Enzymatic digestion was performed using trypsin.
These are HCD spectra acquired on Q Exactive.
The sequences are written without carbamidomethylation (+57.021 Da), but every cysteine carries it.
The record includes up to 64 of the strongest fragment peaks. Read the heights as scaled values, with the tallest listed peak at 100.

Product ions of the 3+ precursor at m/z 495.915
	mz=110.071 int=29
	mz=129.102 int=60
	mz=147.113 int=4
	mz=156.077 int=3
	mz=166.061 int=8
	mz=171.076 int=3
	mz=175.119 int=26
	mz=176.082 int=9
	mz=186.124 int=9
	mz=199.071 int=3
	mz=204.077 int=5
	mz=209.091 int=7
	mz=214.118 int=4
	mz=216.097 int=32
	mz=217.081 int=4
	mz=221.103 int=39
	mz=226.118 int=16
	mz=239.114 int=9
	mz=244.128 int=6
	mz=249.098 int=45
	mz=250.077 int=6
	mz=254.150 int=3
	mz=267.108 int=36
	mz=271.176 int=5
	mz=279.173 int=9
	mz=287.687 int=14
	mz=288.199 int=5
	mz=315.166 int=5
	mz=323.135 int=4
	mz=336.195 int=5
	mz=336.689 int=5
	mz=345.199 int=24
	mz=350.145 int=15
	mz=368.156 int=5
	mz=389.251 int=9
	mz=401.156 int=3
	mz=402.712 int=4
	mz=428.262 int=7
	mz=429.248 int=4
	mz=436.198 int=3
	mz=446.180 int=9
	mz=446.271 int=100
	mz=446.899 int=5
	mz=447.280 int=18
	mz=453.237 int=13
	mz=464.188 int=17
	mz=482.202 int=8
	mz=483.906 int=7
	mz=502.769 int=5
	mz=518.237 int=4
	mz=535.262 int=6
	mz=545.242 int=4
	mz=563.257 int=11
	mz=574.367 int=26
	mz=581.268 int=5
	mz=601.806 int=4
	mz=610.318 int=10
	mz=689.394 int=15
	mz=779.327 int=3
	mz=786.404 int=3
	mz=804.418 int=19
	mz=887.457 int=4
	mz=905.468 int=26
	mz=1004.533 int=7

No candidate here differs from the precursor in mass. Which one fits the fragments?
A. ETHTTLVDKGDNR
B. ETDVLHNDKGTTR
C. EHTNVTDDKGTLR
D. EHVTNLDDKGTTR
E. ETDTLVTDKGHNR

Candidate C. The b and y ion matches total 2 for A, 1 for B, 19 for C, 6 for D and 1 for E.

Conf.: 99%
Labelled peaks: 175.119 [y1+], 288.199 [y2+], 389.251 [y3+], 446.271 [y4+], 574.367 [y5+], 287.687 [y5++], 689.394 [y6+], 345.199 [y6++], 804.418 [y7+], 402.712 [y7++], 905.468 [y8+], 453.237 [y8++], 1004.533 [y9+], 502.769 [y9++], 610.318 [y11++], 267.108 [b2+], 368.156 [b3+], 482.202 [b4+], 581.268 [b5+], 271.176 [y2-NH3+], 186.124 [y3-H2O++], 428.262 [y4-H2O+], 429.248 [y4-NH3+], 279.173 [y5-NH3++], 336.195 [y6-H2O++], 336.689 [y6-NH3++], 786.404 [y7-H2O+], 887.457 [y8-H2O+], 601.806 [y11-NH3++], 249.098 [b2-H2O+], 350.145 [b3-H2O+], 464.188 [b4-H2O+], 563.257 [b5-H2O+], 779.327 [b7-H2O+], 239.114 [a2+], 199.071 [int(TD-H2O)], 214.118 [int(NV)], 216.097 [int(TN)], 217.081 [int(TD)], 244.128 [int(DK)], 315.166 [int(TNV)], 110.071 [imm. H]